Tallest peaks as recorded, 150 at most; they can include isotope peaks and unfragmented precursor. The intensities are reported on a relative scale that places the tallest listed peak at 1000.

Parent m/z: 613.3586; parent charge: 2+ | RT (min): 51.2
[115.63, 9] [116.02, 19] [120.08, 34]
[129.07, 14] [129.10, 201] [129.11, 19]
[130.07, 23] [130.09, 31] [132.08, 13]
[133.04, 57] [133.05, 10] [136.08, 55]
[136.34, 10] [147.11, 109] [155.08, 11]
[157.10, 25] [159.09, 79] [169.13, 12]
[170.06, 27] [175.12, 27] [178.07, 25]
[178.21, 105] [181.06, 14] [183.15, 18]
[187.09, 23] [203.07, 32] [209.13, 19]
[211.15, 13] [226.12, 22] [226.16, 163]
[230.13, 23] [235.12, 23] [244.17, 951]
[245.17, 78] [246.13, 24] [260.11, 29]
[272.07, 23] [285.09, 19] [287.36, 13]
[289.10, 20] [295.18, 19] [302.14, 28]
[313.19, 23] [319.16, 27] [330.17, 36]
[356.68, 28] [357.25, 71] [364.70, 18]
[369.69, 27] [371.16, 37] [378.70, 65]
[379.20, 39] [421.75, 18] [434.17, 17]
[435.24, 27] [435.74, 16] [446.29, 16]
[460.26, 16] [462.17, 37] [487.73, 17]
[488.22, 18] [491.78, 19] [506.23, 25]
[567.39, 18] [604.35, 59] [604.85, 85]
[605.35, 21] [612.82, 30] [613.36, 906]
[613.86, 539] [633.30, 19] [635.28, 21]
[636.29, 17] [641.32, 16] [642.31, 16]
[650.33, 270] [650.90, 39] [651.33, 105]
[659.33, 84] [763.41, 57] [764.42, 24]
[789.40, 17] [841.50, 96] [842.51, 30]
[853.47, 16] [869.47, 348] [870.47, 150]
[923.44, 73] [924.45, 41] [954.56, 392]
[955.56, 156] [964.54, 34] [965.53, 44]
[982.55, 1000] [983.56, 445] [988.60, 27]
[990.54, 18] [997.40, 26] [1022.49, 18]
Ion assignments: y1 147.11; y2 244.17; y3 357.25; y5 567.39; b5 659.33; b5 2+ 330.17; b6 2+ 378.70; b7 869.47; b7 2+ 435.24; b8 982.55; b8 2+ 491.78; y1-H2O 129.10; y1-NH3 130.09; y2-H2O 226.16; b5-H2O 641.32; b6-H2O 2+ 369.69; b8-H2O 964.54; b8-NH3 965.53; a8 954.56; precursor-H2O 2+ 604.35; precursor-NH3 2+ 604.85; precursor 2+ 613.36; internal PL-CO 183.15; internal PL 211.15; immonium R 129.11; immonium C(cam) 133.04; y2 iso1 245.17; b6 2+ iso1 379.20; b7 2+ iso1 435.74; precursor-NH3 2+ iso1 605.35; precursor 2+ iso1 613.86; b7 iso1 870.47; a8 iso1 955.56; b8 iso1 983.56
Candidate sequences:
#1 QRLC[Carbamidomethyl]TPLLPK (95%)
Modified residues: carbamidomethylation on C4; Chemical formula: C54H96N16O14S; Monoisotopic mass: 1224.7013 Da; Precursor mass error: +1.1 ppm; Intensity explained: 75%; Bond coverage: 5 of 9; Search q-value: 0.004; Precursor neutral mass: 1224.703 Da; Residues whose order the peaks leave open: Q1-T5

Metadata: Material from Macaca mulatta was analysed. Conditions of this sample: material: depleted plasma; health: cortical injury of primary motor cortex; time: 14 days after injury (before second infusion). Proteins were proteolysed with trypsin. MS2 spectra: HCD, acquired on Orbitrap Fusion Lumos.